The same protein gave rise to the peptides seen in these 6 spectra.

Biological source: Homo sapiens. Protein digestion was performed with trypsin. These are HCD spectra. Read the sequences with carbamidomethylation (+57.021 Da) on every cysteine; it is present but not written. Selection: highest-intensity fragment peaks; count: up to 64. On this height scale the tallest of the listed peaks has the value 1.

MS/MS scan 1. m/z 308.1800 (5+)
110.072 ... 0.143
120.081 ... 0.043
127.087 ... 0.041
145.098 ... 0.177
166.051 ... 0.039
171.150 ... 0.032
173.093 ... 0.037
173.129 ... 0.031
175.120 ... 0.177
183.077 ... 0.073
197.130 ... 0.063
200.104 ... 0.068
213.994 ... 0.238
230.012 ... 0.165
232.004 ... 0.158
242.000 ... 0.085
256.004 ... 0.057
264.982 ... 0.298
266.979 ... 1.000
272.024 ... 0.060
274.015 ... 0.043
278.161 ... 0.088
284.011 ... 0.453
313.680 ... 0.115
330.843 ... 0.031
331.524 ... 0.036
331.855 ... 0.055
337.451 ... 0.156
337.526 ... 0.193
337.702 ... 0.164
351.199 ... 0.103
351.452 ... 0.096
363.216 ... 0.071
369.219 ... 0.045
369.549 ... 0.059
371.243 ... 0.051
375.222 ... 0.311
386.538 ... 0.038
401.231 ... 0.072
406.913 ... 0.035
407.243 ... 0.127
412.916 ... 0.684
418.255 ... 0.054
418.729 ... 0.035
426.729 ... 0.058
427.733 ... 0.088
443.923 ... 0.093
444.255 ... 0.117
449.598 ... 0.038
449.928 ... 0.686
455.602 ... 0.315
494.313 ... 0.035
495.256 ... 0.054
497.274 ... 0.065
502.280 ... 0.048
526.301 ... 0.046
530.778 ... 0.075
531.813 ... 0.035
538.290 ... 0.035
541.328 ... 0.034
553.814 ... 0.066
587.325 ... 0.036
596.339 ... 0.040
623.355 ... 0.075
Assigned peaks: 175.120 y1+ | 418.255 y3+ | 278.161 y4++ | 313.680 y5++ | 363.216 y6++ | 427.733 y7++ | 337.526 y8+++ | 375.222 y9+++ | 412.916 y10+++ | 455.602 y11+++ | 173.093 b2+ | 401.231 y3-NH3+ | 538.290 y4-NH3+ | 418.729 y7-H2O++ | 497.274 y8-NH3++ | 553.814 y9-NH3++ | 145.098 a2+ | 110.072 immonium H
Call: TAQLLREVAHSRR (0.90)

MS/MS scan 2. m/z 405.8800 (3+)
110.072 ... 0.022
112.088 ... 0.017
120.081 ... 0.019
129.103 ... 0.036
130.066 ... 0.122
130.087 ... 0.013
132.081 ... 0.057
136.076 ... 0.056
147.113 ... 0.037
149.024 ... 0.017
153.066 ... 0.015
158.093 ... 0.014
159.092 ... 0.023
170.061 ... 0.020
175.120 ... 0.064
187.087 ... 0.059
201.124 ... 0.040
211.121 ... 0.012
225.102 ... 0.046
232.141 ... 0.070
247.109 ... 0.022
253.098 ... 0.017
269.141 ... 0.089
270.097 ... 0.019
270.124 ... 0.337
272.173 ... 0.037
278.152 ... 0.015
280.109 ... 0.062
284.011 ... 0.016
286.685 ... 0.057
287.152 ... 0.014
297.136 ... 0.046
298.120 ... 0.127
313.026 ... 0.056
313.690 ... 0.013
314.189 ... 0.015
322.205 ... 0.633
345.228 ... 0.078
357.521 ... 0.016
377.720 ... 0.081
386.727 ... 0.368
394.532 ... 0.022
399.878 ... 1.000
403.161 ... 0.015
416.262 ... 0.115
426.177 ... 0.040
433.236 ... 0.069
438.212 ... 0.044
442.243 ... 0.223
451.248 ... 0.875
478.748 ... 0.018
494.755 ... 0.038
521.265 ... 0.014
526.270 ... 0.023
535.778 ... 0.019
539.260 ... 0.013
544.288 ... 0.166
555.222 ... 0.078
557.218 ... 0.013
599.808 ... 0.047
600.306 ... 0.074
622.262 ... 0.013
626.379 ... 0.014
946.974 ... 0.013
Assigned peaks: 175.120 y1+ | 232.141 y2+ | 345.228 y3+ | 416.262 y4+ | 286.685 y5++ | 322.205 y6++ | 386.727 y7++ | 451.248 y8++ | 544.288 y9++ | 521.265 b9++ | 158.093 y1-NH3+ | 626.379 y6-NH3+ | 313.690 y6-NH3++ | 377.720 y7-H2O++ | 442.243 y8-H2O++ | 535.778 y9-NH3++ | 297.136 b2-H2O+ | 298.120 b2-NH3+ | 426.177 b3-H2O+ | 555.222 b4-H2O+ | 287.152 a2+ | 399.878 parent-H2O+++ | 112.088 immonium R-NH3 | 159.092 immonium W
Call: QWEEARALGR (0.99)

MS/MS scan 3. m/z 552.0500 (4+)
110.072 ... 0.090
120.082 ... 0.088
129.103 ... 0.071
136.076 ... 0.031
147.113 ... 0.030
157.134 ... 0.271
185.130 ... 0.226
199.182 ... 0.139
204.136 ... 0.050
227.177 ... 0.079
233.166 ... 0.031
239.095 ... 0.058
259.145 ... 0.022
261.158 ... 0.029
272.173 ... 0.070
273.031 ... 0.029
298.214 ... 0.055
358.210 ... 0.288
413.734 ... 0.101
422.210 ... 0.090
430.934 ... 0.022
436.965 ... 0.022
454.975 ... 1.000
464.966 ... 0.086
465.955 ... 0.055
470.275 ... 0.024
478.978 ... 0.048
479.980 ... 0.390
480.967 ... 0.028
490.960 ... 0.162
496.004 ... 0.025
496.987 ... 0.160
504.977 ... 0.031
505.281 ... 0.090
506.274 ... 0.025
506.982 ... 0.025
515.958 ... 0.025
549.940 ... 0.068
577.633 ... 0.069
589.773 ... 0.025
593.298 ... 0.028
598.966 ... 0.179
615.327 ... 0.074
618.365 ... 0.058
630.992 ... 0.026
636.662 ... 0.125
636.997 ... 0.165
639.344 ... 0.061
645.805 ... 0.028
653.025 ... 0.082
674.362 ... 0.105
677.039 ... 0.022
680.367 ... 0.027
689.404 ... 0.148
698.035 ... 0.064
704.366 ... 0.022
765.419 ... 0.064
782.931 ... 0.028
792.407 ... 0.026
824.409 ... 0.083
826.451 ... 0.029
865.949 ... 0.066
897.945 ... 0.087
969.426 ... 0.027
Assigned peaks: 147.113 y1+ | 204.136 y2+ | 261.158 y3+ | 358.210 y4+ | 505.281 y5+ | 618.365 y6+ | 689.404 y7+ | 413.734 y8++ | 470.275 y9++ | 824.409 y15++ | 549.940 y15+++ | 897.945 y16++ | 598.966 y16+++ | 636.662 y17+++ | 674.362 y18+++ | 698.035 y19+++ | 185.130 b2+ | 298.214 b3+ | 129.103 y1-H2O+ | 792.407 y15-CH4SO++ | 865.949 y16-CH4SO++ | 157.134 a2+ | 110.072 immonium H | 120.082 immonium F | 636.997 y17+++ isotope
Call: LAIIFSHM(+15.99)HAELHALFPGGK (0.99)

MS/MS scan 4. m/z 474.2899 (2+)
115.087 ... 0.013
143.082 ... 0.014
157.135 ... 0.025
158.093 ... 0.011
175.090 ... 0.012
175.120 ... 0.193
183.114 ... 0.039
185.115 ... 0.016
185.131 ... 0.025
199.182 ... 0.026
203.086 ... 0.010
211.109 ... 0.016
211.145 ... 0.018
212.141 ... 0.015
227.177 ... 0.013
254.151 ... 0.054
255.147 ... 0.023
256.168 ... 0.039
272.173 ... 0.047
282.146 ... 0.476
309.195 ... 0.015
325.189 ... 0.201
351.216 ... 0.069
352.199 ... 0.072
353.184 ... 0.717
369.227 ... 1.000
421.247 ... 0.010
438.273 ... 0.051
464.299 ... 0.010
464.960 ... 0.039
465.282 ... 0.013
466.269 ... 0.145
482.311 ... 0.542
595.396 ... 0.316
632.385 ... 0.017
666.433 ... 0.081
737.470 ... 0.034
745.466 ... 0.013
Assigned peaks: 175.120 y1+ | 272.173 y2+ | 369.227 y3+ | 482.311 y4+ | 595.396 y5+ | 666.433 y6+ | 737.470 y7+ | 211.109 b2+ | 282.146 b3+ | 353.184 b4+ | 466.269 b5+ | 158.093 y1-NH3+ | 255.147 y2-NH3+ | 351.216 y3-H2O+ | 352.199 y3-NH3+ | 464.299 y4-H2O+ | 183.114 a2+ | 254.151 a3+ | 325.189 a4+ | 438.273 a5+ | 465.282 parent-H2O++ | 115.087 int AA-CO | 143.082 int AA | 157.135 int AL-CO | 185.131 int AL | 199.182 int LL-CO | 211.145 int LP | 227.177 int LL | 256.168 int AAL
Call: (-17.03)-QVAALLPPR (0.99)

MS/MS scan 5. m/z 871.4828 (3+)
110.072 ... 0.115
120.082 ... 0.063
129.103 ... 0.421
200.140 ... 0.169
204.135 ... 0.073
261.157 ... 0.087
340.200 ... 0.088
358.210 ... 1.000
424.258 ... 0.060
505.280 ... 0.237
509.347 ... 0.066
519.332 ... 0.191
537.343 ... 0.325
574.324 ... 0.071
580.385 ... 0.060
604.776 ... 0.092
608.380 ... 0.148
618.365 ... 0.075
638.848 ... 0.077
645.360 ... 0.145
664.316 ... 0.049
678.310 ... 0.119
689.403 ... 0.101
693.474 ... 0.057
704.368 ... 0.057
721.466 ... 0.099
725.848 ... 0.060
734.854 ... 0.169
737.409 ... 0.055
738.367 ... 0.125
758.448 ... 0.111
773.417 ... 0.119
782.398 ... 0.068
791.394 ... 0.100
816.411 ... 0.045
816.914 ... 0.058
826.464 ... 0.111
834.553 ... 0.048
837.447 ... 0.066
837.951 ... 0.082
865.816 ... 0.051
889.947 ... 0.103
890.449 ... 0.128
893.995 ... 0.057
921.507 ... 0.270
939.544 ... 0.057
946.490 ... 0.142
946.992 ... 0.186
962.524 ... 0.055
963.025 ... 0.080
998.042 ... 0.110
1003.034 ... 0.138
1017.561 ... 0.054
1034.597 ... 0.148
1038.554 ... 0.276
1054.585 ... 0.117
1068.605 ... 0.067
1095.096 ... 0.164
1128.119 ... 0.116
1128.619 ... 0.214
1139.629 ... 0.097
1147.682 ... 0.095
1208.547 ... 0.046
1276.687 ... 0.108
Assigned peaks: 204.135 y2+ | 261.157 y3+ | 358.210 y4+ | 505.280 y5+ | 618.365 y6+ | 689.403 y7+ | 826.464 y8+ | 939.544 y9+ | 1139.629 y11+ | 1276.687 y12+ | 638.848 y12++ | 704.368 y13++ | 816.411 y15++ | 889.947 y16++ | 946.490 y17++ | 1003.034 y18++ | 1038.554 y19++ | 1095.096 y20++ | 424.258 b4+ | 537.343 b5+ | 608.380 b6+ | 721.466 b7+ | 834.553 b8+ | 737.409 b13++ | 837.447 b15++ | 893.995 b16++ | 962.524 b17++ | 998.042 b18++ | 1054.585 b19++ | 1128.119 b20++ | 129.103 y1-H2O+ | 340.200 y4-H2O+ | 519.332 b5-H2O+ | 509.347 a5+ | 580.385 a6+ | 693.474 a7+ | 200.140 int AK | 110.072 immonium H | 120.082 immonium F | 816.914 y15++ isotope | 837.951 b15++ isotope | 890.449 y16++ isotope | 946.992 y17++ isotope | 963.025 b17++ isotope | 1128.619 b20++ isotope
Call: (-17.03)-QLAKLAIIFSHMHAELHALFPGGK (0.99)
Likely co-fragmented peptide: RAAGGGGPGGPGGSGDFLLIYLANLEAK (3+, m/z 872.46): 574.324 y5+ | 645.360 y6+ | 738.367 b10+ | 758.448 y7+ | 921.507 y8+ | 1034.597 y9+ | 1147.682 y10+ | 1208.547 b16+

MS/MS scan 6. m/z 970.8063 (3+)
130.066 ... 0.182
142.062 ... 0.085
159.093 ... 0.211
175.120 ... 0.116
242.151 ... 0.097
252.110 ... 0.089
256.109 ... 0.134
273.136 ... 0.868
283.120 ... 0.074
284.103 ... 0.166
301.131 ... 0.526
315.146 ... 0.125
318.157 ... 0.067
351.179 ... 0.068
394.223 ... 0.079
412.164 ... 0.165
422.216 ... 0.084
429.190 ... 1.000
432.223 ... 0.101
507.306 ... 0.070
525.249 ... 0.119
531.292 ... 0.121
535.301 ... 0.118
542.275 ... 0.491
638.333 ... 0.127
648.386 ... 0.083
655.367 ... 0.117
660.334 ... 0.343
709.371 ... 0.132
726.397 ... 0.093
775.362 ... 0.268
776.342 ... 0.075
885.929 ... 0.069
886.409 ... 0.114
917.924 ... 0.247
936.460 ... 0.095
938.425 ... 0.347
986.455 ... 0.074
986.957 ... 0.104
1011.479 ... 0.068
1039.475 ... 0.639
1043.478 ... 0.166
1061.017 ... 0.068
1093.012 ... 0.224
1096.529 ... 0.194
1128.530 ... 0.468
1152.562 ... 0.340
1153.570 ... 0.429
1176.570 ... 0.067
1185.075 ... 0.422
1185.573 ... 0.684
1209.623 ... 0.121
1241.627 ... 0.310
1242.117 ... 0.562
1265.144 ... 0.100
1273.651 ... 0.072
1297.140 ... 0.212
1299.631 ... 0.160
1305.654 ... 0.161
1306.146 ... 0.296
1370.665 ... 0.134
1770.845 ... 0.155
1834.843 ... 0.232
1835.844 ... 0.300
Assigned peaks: 175.120 y1+ | 432.223 y3+ | 531.292 y4+ | 660.334 y5+ | 775.362 y6+ | 938.425 y7+ | 1039.475 y8+ | 1152.562 y9+ | 1299.631 y10+ | 1370.665 y11+ | 1834.843 y15+ | 917.924 y15++ | 986.455 y16++ | 1043.478 y17++ | 1093.012 y18++ | 1128.530 y19++ | 1185.075 y20++ | 1305.654 y22++ | 301.131 b2+ | 429.190 b3+ | 542.275 b4+ | 655.367 b5+ | 726.397 b6+ | 1770.845 y15-CH4SO+ | 885.929 y15-CH4SO++ | 1011.479 y17-CH4SO++ | 1061.017 y18-CH4SO++ | 1096.529 y19-CH4SO++ | 1273.651 y22-CH4SO++ | 1297.140 y22-NH3++ | 283.120 b2-H2O+ | 284.103 b2-NH3+ | 412.164 b3-NH3+ | 525.249 b4-NH3+ | 638.333 b5-NH3+ | 709.371 b6-NH3+ | 273.136 a2+ | 242.151 int QL | 252.110 int NH | 315.146 int WQ | 351.179 int VNH | 422.216 int AVNH | 159.093 immonium W | 986.957 y16++ isotope | 1153.570 y9+ isotope | 1185.573 y20++ isotope | 1306.146 y22++ isotope | 1835.844 y15+ isotope
Call: NWQLLAVNHPGYM(+15.99)AFLTYDEVQER (0.99)

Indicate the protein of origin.
E3 ubiquitin-protein ligase CBL-C (CBLC, Q9ULV8).

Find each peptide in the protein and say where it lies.
QWEEARALGR (11-20), TAQLLREVAHSRR (51-63), QVAALLPPR (93-101), QLAKLAIIFSHMHAELHALFPGGK (120-143), LAIIFSHMHAELHALFPGGK (124-143), NWQLLAVNHPGYMAFLTYDEVQER (227-250).

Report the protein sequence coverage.
Sequence coverage is 17% (80 of 474 residues).